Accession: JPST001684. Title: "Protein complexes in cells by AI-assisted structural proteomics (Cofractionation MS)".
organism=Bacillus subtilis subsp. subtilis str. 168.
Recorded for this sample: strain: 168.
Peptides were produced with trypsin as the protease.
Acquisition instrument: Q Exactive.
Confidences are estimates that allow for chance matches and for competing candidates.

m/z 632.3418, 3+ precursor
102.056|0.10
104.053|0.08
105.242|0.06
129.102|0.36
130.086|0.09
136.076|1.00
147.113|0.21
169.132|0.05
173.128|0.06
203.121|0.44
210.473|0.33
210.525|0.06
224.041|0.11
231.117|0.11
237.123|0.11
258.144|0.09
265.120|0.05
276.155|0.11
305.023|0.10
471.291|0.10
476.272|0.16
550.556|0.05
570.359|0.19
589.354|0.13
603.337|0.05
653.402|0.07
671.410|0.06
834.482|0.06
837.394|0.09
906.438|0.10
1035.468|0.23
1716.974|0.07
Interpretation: KGTALVTYTNEQLSLEK
Match probability: 99%
Other contenders: nothing close
Modifications: none
Molecular formula: C83H139N21O29
Intensity explained: 58%
Bond coverage: 7 of 16
Protein match: Putative efflux system component YknX (yknX, O31710)
Measured neutral mass: 1894.004 Da
Peak assignments:
102.056	imm E
129.102	y1-H2O
130.086	y1-NH3
136.076	imm Y
147.113	y1
237.123	int(TY-CO)
258.144	y2-H2O
265.120	int(TY)
276.155	y2
471.291	b5
476.272	y4
570.359	b6
589.354	y5
653.402	b7-H2O
671.410	b7